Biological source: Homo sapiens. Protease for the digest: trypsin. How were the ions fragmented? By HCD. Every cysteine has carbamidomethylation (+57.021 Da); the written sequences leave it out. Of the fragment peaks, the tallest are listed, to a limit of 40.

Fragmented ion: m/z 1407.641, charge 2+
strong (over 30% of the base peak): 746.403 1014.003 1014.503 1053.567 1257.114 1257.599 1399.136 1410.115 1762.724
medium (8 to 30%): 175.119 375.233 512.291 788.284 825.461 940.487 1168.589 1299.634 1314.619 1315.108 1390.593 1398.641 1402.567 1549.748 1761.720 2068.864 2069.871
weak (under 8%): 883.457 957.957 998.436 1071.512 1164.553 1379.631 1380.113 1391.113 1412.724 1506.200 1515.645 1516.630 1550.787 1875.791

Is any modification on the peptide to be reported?
Negative.

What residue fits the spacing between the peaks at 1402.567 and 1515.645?
Taking the difference yields 113.078, in agreement with leucine or isoleucine (L/I), residue mass 113.084.

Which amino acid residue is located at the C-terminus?
R, that is, arginine.

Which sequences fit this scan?
GEDGQWDLSNYHLMDLGHPHHSIR, confident

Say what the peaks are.
175.119 is y1 | 375.233 is y3 | 512.291 is y4 | 746.403 is y6 | 788.284 is b7 | 883.457 is y7 | 940.487 is y8 | 1014.003 is y17^2+ | 1014.503 is y17^2+ 13C | 1053.567 is y9 | 1071.512 is y18^2+ | 1164.553 is y19^2+ | 1168.589 is y10 | 1257.114 is y21^2+ | 1299.634 is y11 | 1314.619 is y22^2+ | 1398.641 is precursor-H2O^2+ | 1399.136 is precursor-NH3^2+ | 1402.567 is b12 | 1412.724 is y12 | 1515.645 is b13 | 1761.720 is b15 | 1762.724 is b15 13C | 2068.864 is b18 | 2069.871 is b18 13C

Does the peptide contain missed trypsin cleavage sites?
No.